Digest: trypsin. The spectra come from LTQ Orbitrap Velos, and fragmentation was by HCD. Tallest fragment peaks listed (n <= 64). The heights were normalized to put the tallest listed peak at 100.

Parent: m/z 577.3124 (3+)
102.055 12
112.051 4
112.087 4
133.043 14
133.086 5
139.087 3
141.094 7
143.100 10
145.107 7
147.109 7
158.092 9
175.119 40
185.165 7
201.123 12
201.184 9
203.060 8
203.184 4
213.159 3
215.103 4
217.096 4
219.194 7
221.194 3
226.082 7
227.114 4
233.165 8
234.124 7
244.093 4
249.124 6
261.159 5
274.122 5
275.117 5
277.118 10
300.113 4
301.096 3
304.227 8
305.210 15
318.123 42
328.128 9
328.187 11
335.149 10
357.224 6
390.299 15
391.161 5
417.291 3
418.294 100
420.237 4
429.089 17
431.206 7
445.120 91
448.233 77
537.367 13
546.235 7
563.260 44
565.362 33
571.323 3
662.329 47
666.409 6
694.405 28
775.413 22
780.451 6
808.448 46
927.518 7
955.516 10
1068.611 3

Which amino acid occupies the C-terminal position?
Residue: arginine (R).

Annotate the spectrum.
- y1 +R, 175.119
- y2 +C[Carbamidomethyl], 335.149
- y3 +I, 448.233
- y4 +D, 563.260
- y5 +V, 662.329
- y6 +L, 775.413
- b1 +[iTRAQ8plex]-L, 418.294
- b2 +F, 565.362
- b3 +E, 694.405
- b4 +N, 808.448
- b5 +F, 955.516
- b6 +L, 1068.611
- y1-NH3, 158.092
- y2-NH3, 318.123
- y3-NH3, 431.206
- y4-NH3, 546.235
- a1, 390.299
- a2, 537.367
- a3, 666.409
- a4, 780.451
- a5, 927.518
- int. LV-CO, 185.165
- int. LV, 213.159
- int. VD, 215.103
- int. EN-H2O, 226.082
- int. FL-CO, 233.165
- int. EN, 244.093
- int. FE-CO, 249.124
- int. FL, 261.159
- int. IC[Carbamidomethyl], 274.122
- int. FE, 277.118
- int. LVD, 328.187
- int. FEN, 391.161
- immonium E, 102.055
- immonium R-NH3, 112.087
- immonium C(cam), 133.043
- whole tag, 305.210

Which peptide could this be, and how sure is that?
[iTRAQ8plex]-LFENFLVDIC[Carbamidomethyl]R
P(correct): 99%

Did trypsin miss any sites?
None present.